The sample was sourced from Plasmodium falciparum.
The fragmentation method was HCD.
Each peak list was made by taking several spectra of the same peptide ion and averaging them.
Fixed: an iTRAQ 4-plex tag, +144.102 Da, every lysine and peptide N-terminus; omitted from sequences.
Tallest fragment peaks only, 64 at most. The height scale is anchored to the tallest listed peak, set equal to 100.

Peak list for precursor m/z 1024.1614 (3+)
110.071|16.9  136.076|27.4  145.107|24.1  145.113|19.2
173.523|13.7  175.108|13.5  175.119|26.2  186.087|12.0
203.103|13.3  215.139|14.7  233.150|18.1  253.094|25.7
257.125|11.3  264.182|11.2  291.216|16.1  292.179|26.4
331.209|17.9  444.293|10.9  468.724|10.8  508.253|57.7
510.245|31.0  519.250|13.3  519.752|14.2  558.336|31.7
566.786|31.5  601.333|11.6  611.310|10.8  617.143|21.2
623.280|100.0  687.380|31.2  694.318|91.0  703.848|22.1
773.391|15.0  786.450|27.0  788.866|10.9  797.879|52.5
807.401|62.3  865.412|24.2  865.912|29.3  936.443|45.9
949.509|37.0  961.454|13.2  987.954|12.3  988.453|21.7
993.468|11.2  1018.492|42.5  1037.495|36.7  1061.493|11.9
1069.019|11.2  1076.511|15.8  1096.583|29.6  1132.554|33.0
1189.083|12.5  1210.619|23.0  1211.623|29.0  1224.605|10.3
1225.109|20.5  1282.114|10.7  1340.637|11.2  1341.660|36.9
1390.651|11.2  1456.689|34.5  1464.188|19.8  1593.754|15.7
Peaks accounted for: 175.12 [y1], 331.21 [y3], 444.29 [y4], 558.34 [y5], 687.38 [y6], 786.45 [y7], 949.51 [y8], 1096.58 [y9], 1210.62 [y10], 1341.66 [y11], 1456.69 [y12], 1593.75 [y13], 1189.08 [y21(2+)], 1224.61 [y22(2+)], 1282.11 [y23(2+)], 292.18 [b1], 508.25 [b3], 623.28 [b4], 694.32 [b5], 807.40 [b6], 936.44 [b7], 1037.50 [b8], 865.41 [b15(2+)], 987.95 [b17(2+)], 1061.49 [b18(2+)], 788.87 [y13-NH3(2+)], 264.18 [a1], 1018.49 [precursor-NH3(3+)], 186.09 [internal-AN], 215.14 [internal-TI], 253.09 [internal-HD], 257.13 [internal-ANA], 110.07 [immonium H], 136.08 [immonium Y], 145.11 [intact tag], 865.91 [b15(2+) iso1], 988.45 [b17(2+) iso1], 1211.62 [y10 iso1], 1225.11 [y22(2+) iso1]
Best match: FTDDAIETIANAAHDMNFYVENIGVR [99%]
Modifications: only the fixed ones